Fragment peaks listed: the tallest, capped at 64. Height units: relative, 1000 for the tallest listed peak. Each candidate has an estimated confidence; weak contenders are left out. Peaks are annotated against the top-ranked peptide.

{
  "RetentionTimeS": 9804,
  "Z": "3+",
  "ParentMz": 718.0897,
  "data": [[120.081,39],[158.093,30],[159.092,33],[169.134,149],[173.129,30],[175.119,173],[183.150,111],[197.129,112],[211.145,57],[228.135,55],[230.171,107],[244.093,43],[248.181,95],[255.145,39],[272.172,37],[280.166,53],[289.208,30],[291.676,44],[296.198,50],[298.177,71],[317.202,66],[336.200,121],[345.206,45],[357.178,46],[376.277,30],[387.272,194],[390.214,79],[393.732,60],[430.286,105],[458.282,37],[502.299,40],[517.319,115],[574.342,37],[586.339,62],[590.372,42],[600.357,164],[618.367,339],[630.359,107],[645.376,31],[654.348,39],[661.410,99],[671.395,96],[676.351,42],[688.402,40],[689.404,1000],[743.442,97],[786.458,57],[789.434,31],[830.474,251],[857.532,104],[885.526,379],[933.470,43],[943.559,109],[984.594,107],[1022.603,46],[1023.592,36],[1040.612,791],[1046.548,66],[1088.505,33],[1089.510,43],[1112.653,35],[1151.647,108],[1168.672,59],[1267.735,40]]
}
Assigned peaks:
175.119 y1
387.272 y3
502.299 y4
630.359 y5
743.442 y6
830.474 y7
943.559 y8
1040.612 y9
1168.672 y10
1267.735 y11
317.202 b1
430.286 b2
517.319 b3
618.367 b4
689.404 b5
786.458 b6
885.526 b7
984.594 b8
1112.653 b9
158.093 y1-17
1022.603 y9-18
1023.592 y9-17
1151.647 y10-17
600.357 b4-18
671.395 b5-18
289.208 a1
590.372 a4
661.410 a5
857.532 a7
169.134 int(PV-28)
183.150 int(PL-28)
197.129 int(PV)
211.145 int(PL)
228.135 int(VQ)
244.093 int(QD)
280.166 int(PLS-18)
296.198 int(PVV)
298.177 int(PLS)
357.178 int(IQD)
654.348 int(PLSIQD)
230.171 cleaved tag
Best hit: [TMT6plex]-SLSTAPVVQPLSIQDLVR
Confidence in the match: almost certain, 99%
Intensity explained: 84%
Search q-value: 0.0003
Source protein: Brefeldin A-inhibited guanine nucleotide-exchange protein 3 (ARFGEF3, Q5TH69)
Organism: Homo sapiens
Observed mass: 2151.247 Da
Order not shown by the fragments: L16-V17

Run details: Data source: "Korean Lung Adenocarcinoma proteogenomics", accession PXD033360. Sample from Homo sapiens. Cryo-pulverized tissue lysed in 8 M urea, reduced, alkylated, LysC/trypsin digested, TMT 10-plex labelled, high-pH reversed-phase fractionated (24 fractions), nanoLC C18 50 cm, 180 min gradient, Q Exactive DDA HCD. Sample details: material: lung tissue; clinical group: never-smoker lung adenocarcinoma without EGFR or ALK alteration; extract: tryptic peptides, high-pH reversed-phase fraction, global proteome; fraction: 10. Peptides were generated by digestion with trypsin. Note that the data were acquired on Q Exactive with HCD fragmentation.